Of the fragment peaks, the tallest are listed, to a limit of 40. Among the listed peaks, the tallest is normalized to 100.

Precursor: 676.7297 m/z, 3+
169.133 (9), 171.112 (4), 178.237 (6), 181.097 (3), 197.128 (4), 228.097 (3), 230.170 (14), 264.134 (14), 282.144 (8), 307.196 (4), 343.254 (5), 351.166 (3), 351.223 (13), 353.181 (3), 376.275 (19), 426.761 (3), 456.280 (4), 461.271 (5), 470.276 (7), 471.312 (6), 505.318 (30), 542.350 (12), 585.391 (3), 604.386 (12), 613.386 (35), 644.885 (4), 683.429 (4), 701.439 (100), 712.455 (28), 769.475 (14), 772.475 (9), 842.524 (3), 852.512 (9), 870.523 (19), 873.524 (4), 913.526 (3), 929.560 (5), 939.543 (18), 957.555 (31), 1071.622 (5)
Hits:
  (tmt)-LQAAVGTSPTTAPVEK(tmt): 0.99
Mods: a TMT 6/10/11-plex tag on the N-terminus and a TMT 6/10/11-plex tag on K16 | Chemical formula: C84[13C]8H156N20[15N]2O28 | Theoretical neutral mass: 2027.1669 Da | Precursor mass error: +0.2 ppm | Bond coverage: 14 of 15 | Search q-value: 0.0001 | Protein match: Apolipoprotein E (NOP53, A0ABI7Y5R7) | Position in protein: 503-518 | Observed mass: 2027.167 Da | Residues whose order the peaks leave open: P9-T10
What each peak is: PV-CO internal = 169.133, AV internal = 171.112, PV internal = 197.128, cleaved tag = 230.170, b(1)+ = 343.254, y(4)++ = 351.223, y(1)+ = 376.275, b(2)+ = 471.312, y(2)+ = 505.318, b(3)+ = 542.350, a(4)+ = 585.391, y(3)+ = 604.386, b(4)+ = 613.386, y(4)-H2O+ = 683.429, y(4)+ = 701.439, b(5)+ = 712.455, b(6)+ = 769.475, y(5)+ = 772.475, a(7)+ = 842.524, b(7)-H2O+ = 852.512, b(7)+ = 870.523, y(6)+ = 873.524, a(8)+ = 929.560, b(8)-H2O+ = 939.543, b(8)+ = 957.555, y(8)+ = 1071.622

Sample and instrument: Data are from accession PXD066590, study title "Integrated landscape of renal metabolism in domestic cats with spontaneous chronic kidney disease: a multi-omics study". Sampled organism(s): Felis catus. Conditions of this sample: material: kidney medulla. Peptides were produced with trypsin as the protease. MS/MS acquired on Orbitrap Fusion Lumos.